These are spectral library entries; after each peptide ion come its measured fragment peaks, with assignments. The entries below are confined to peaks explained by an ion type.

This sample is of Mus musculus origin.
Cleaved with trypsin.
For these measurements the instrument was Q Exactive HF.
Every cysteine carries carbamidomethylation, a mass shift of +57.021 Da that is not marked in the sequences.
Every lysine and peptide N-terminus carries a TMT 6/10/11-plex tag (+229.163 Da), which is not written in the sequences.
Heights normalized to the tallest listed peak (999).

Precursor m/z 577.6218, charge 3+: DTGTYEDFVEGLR
102.056;194 = Imm-E
120.081;795 = Imm-F
136.076;999 = Imm-Y
158.093;158 = y1-NH3
175.119;346 = y1
227.067;53 = internal ED-H2O
230.171;383 = cleaved tag
235.108;105 = internal DF-CO
245.077;53 = internal ED
263.103;61 = internal DF
265.119;58 = internal TY
286.140;53 = internal VEG
328.199;59 = y3-NH3
345.198;582 = b1
345.225;324 = y3
446.245;103 = b2
456.257;57 = y4-H2O
474.268;317 = y4
503.267;166 = b3
573.337;246 = y5
586.304;249 = b4-H2O
604.315;438 = b4
720.405;221 = y6
739.384;121 = a5
767.379;153 = b5
835.434;203 = y7
964.475;70 = y8
1011.449;231 = b7
Confidence: 0.99

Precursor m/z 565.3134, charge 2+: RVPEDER
102.056;73 = Imm-E
112.087;171 = Imm-R-NH3
158.093;202 = y1-NH3
175.119;999 = y1
230.171;363 = cleaved tag
286.151;62 = y2-H2O
287.135;76 = y2-NH3
304.162;760 = y2
386.272;178 = b1
413.734;54 = b5++
468.314;127 = b2-NH3
711.436;62 = b4
826.462;248 = b5
Confidence: 0.98

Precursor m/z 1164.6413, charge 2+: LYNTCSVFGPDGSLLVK
120.081;51 = Imm-F
213.087;31 = internal PD
230.171;999 = cleaved tag
270.109;85 = internal GPD
315.260;228 = a1
343.255;378 = b1
376.277;556 = y1
475.345;247 = y2
478.325;57 = a2
506.319;204 = b2
588.430;166 = y3
592.368;62 = a3
620.363;190 = b3
693.415;76 = a4
701.513;58 = y4
721.410;99 = b4
788.546;32 = y5
845.568;181 = y6
853.446;119 = a5
881.442;160 = b5
940.478;100 = a6
950.464;76 = b6-H2O
951.451;34 = b6-NH3
968.474;265 = b6
1039.547;109 = a7
1049.530;78 = b7-H2O
1057.648;77 = y8
1067.542;171 = b7
1114.670;104 = y9
1214.612;120 = b8
1261.740;62 = y10
1271.632;74 = b9
Confidence: 0.99